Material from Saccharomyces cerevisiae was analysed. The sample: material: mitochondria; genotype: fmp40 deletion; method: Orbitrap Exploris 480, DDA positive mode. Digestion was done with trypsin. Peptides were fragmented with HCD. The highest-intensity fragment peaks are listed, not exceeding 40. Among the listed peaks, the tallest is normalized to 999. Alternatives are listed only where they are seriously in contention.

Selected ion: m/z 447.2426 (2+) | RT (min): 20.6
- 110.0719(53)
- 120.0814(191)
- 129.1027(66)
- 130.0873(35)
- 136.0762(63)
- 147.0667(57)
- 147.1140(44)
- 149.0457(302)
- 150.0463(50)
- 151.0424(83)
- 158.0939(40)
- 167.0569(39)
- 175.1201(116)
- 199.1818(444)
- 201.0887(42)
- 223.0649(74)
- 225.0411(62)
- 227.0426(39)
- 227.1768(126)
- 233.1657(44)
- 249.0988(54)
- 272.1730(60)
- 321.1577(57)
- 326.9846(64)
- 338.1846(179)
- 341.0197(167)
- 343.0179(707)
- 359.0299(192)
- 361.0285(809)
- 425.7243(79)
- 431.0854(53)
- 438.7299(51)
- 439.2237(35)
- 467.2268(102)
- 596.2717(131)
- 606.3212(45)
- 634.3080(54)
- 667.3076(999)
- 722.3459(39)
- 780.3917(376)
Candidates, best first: {"ILAEEYR": "99%"}
Mods: none
Theoretical neutral mass: 892.4654 Da
Matched intensity: 44%
Bond coverage: 6 of 6
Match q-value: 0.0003
Species: Saccharomyces cerevisiae
Measured neutral mass: 892.471 Da
Residues whose order the peaks leave open: none
Explained peaks:
- 110.0719(53) <none>
- 120.0814(191) <none>
- 129.1027(66) <none>
- 130.0873(35) <none>
- 136.0762(63) <Y immonium>
- 147.0667(57) <none>
- 147.1140(44) <none>
- 149.0457(302) <none>
- 150.0463(50) <none>
- 151.0424(83) <none>
- 158.0939(40) <y1-NH3>
- 167.0569(39) <none>
- 175.1201(116) <y1>
- 199.1818(444) <a2>
- 201.0887(42) <internal AE>
- 223.0649(74) <none>
- 225.0411(62) <none>
- 227.0426(39) <none>
- 227.1768(126) <b2>
- 233.1657(44) <none>
- 249.0988(54) <none>
- 272.1730(60) <none>
- 321.1577(57) <y2-NH3>
- 326.9846(64) <none>
- 338.1846(179) <y2>
- 341.0197(167) <none>
- 343.0179(707) <none>
- 359.0299(192) <none>
- 361.0285(809) <none>
- 425.7243(79) <none>
- 431.0854(53) <none>
- 438.7299(51) <prec-NH3++>
- 439.2237(35) <none>
- 467.2268(102) <y3>
- 596.2717(131) <y4>
- 606.3212(45) <none>
- 634.3080(54) <none>
- 667.3076(999) <y5>
- 722.3459(39) <none>
- 780.3917(376) <y6>